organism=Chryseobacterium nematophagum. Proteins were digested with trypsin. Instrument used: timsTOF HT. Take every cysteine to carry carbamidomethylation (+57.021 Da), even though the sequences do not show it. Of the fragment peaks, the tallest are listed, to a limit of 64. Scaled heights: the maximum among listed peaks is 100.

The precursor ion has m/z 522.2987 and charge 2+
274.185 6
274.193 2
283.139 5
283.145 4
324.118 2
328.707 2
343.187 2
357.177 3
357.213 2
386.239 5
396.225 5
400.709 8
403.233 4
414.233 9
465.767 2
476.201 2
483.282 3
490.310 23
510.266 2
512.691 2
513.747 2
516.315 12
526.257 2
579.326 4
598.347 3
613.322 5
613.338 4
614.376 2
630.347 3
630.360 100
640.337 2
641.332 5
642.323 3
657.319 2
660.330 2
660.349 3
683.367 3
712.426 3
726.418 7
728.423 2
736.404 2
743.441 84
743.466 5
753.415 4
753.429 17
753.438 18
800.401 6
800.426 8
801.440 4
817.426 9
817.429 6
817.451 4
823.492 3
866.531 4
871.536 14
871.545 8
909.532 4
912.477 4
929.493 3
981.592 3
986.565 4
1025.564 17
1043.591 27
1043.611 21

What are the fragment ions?
y2+ (274.185) | y4+ (516.315) | y5+ (630.360) | b3+ (357.213) | b4+ (414.233) | b6+ (657.319) | y5-NH3+ (613.338) | y8-H2O+ (912.477) | b4-H2O+ (396.225) | b5-H2O+ (510.266) | a4+ (386.239) | prec+ (1043.591) | int(NEL) (357.177)

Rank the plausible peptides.
* IDKGNELVR, 95%